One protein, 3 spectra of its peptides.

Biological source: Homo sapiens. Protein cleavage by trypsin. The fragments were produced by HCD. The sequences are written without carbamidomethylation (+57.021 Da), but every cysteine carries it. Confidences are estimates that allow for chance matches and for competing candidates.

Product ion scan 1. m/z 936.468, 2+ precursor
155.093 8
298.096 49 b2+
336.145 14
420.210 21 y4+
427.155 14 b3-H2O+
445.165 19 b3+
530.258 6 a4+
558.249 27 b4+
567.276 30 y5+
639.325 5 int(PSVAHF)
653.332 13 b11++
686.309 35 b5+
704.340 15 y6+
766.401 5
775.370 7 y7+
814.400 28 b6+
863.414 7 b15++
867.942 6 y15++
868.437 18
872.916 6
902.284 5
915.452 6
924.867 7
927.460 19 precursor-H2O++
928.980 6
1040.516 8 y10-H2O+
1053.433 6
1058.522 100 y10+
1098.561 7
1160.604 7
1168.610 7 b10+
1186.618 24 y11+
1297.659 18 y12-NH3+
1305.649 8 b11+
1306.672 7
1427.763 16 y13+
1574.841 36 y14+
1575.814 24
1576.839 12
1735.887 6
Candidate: HCFLQKPSVAHFGSEK
ID confidence: 99%

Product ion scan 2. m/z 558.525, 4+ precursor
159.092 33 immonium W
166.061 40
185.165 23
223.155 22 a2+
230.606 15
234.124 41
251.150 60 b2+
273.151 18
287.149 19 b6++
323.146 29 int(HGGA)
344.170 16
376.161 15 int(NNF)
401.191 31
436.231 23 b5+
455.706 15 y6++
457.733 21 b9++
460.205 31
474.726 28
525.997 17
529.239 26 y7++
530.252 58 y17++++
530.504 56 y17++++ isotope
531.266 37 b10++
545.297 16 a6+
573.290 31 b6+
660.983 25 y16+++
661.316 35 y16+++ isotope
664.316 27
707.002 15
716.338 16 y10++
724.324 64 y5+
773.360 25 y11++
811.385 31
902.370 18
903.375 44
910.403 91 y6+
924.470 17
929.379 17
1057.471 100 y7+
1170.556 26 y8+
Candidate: IHGGAHLNNFLFWCRTCK
ID confidence: 99%

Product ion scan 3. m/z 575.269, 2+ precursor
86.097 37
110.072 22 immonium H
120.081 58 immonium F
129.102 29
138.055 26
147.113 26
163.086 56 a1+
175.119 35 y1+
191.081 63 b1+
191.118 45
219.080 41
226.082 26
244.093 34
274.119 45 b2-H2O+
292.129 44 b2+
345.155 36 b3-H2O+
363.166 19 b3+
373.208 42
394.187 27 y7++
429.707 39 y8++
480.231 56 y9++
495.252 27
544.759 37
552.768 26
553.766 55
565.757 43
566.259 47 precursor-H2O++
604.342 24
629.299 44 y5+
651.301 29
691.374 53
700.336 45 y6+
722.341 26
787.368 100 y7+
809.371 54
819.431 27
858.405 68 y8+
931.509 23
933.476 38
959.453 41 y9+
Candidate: [Carbamyl]-FTASASHTER
ID confidence: 99%

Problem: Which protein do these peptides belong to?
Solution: E3 SUMO-protein ligase ZNF451 (ZNF451, Q9Y4E5).

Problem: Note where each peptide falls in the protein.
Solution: IHGGAHLNNFLFWCRTCK (520-537), HCFLQKPSVAHFGSEK (812-827), FTASASHTER (833-842).

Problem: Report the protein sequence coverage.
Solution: The coverage comes to 44 of 1061 residues, or 4%.